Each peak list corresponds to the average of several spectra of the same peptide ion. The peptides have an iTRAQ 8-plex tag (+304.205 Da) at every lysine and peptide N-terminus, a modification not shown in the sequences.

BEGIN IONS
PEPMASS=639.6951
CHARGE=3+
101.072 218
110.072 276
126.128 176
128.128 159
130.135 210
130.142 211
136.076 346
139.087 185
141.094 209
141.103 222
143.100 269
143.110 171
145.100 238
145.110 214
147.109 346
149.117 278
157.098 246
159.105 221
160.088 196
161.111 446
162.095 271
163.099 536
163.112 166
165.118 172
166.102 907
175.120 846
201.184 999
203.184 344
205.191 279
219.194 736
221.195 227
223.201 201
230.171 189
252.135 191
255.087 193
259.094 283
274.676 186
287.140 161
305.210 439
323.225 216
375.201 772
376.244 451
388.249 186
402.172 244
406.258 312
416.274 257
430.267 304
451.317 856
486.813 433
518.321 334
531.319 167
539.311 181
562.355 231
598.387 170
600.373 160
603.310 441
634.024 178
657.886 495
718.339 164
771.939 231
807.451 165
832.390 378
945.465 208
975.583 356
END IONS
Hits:
1) SRPTIIINDLDAER, probability 99%
Modifications: only the fixed ones; Calculated monoisotopic mass: 1916.0634 Da; Cleavages seen: 9 of 13; Source protein: Regulator of nucleoside diphosphate kinase (rnk, P0AFW4); Residues: 2-15; Stretches of unproven order: S1-R2, P3-I5, L10-D11
Peak assignments: 175.120 -> y1; 375.201 -> y3; 603.310 -> y5; 718.339 -> y6; 832.390 -> y7; 945.465 -> y8; 274.676 -> b2++; 430.267 -> b5++; 486.813 -> b6++; 600.373 -> b8++; 657.886 -> b9++; 771.939 -> b11++; 807.451 -> b12++; 287.140 -> y2-NH3; 531.319 -> b2-NH3; 634.024 -> precursor-NH3+++; 305.210 -> cleaved tag

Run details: Sample from Escherichia coli. Ion dissociation was performed by HCD.